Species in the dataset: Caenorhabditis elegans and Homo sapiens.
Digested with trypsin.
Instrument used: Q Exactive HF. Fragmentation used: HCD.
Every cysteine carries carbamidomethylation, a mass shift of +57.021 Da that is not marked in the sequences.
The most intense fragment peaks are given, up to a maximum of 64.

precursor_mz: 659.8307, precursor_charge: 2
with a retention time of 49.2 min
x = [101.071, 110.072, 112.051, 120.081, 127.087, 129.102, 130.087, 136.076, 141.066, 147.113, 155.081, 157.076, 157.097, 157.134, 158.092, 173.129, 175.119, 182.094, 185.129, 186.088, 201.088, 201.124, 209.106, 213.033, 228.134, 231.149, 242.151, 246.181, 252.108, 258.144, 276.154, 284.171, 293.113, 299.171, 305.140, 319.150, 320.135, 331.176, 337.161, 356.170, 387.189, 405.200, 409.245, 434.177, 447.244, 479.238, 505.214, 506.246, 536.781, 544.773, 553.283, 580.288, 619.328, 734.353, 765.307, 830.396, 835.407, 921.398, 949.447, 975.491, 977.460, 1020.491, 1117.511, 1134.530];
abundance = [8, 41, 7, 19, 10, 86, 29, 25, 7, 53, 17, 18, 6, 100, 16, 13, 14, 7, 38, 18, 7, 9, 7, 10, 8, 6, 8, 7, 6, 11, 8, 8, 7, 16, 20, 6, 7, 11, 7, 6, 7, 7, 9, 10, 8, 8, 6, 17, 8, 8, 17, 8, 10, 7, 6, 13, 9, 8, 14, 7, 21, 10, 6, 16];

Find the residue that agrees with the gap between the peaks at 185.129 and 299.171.
The match is asparagine (N): gap 114.042, residue mass 114.043.

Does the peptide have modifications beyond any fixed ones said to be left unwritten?
No reportable modification.

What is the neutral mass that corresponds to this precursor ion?
The neutral mass is 1317.647 Da, from (m/z − 1.00728) × 2.

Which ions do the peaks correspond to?
y1 (147.11), y2 (276.15), y3 (405.20), y4 (506.25), y5 (619.33), y6 (734.35), y7 (835.41), y8 (949.45), y9 (1020.49), y10 (1134.53), b2 (185.13), b3 (299.17), y1-H2O (129.10), y1-NH3 (130.09), y2-H2O (258.14), y3-H2O (387.19), y10-NH3 (1117.51), a2 (157.13)

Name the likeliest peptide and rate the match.
AINANTDLTEEK (0.99)